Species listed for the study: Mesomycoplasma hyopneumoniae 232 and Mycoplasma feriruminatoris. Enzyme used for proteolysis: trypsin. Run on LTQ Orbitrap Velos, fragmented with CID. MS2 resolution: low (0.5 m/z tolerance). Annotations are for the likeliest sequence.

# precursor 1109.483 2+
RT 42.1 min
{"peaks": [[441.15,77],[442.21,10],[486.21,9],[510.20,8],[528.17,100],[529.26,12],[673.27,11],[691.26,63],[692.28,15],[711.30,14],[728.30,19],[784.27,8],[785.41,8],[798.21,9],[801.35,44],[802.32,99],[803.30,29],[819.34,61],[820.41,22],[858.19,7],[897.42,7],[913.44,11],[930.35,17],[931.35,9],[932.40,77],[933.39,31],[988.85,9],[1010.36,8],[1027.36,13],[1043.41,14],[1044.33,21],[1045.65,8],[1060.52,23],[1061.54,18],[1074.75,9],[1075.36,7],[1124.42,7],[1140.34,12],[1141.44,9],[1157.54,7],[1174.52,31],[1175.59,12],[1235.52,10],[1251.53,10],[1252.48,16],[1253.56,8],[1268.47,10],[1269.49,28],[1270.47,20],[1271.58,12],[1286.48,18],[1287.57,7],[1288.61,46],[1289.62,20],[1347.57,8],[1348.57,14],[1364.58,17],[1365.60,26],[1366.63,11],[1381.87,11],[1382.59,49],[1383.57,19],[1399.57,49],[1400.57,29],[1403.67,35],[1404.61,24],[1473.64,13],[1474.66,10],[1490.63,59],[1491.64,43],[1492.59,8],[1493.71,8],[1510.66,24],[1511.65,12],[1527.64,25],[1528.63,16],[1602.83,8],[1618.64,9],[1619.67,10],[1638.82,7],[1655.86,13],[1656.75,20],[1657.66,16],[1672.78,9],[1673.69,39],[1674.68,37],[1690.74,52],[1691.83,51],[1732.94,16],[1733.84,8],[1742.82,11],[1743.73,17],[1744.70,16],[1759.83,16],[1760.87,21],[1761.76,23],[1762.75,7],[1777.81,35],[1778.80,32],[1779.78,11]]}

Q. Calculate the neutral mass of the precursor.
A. The expression (m/z − 1.00728) × 2 evaluates to 2216.951 Da.

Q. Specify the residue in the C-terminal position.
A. Histidine, i.e. H.

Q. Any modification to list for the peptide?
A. No, there is none to report.

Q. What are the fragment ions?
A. 441.15 [y4], 528.17 [y5 +S], 691.26 [y6 +Y], 819.34 [y7 +Q], 932.40 [y8 +I], 1060.52 [y9 +Q], 1174.52 [y10 +N], 1288.61 [y11 +N], 1403.67 [y12 +D], 1490.63 [y13 +S], 1618.64 [y14 +Q], 486.21 [b4], 728.30 [b6 +NQ], 930.35 [b8 +SD], 1044.33 [b9 +N], 1286.48 [b11 +NQ], 1399.57 [b12 +I], 1527.64 [b13 +Q], 1690.74 [b14 +Y], 1777.81 [b15 +S], 510.20 [y5-H2O], 673.27 [y6-H2O], 802.32 [y7-NH3], 1157.54 [y10-NH3], 1473.64 [y13-NH3], 711.30 [b6-NH3], 798.21 [b7-NH3], 1027.36 [b9-NH3], 1140.34 [b10-H2O], 1268.47 [b11-H2O], 1269.49 [b11-NH3], 1382.59 [b12-NH3], 1510.66 [b13-NH3], 1672.78 [b14-H2O], 1673.69 [b14-NH3], 1759.83 [b15-H2O], 801.35 [y7-H2O or y14-H2O++], 442.21 [y4 iso1], 529.26 [y5 iso1], 692.28 [y6 iso1], 803.30 [y7-NH3 iso1], 820.41 [y7 iso1], 931.35 [b8 iso1], 933.39 [y8 iso1], 1061.54 [y9 iso1], 1175.59 [y10 iso1], 1270.47 [b11-NH3 iso1], 1287.57 [b11 iso1], 1289.62 [y11 iso1], 1383.57 [b12-NH3 iso1], 1400.57 [b12 iso1], 1404.61 [y12 iso1], 1474.66 [y13-NH3 iso1], 1491.64 [y13 iso1], 1511.65 [b13-NH3 iso1], 1528.63 [b13 iso1], 1619.67 [y14 iso1], 1674.68 [b14-NH3 iso1], 1691.83 [b14 iso1], 1760.87 [b15-H2O iso1], 1778.80 [b15 iso1]

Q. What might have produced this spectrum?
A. LENENQSDNNQIQYSPSTH
Confidence: very strong

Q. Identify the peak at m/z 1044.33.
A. It is b9 at m/z 1044.33: the first 9 residues (LENENQSDN), charge 1+.

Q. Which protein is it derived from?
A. PB1 domain-containing protein (mhp683, Q5ZZM4, Mesomycoplasma hyopneumoniae), residues 1023 to 1041.

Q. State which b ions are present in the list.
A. b4, b6, b8, b9, b11, b12, b13, b14 and b15.

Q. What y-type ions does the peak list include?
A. y4, y5, y6, y7, y8, y9, y10, y11, y12, y13 and y14.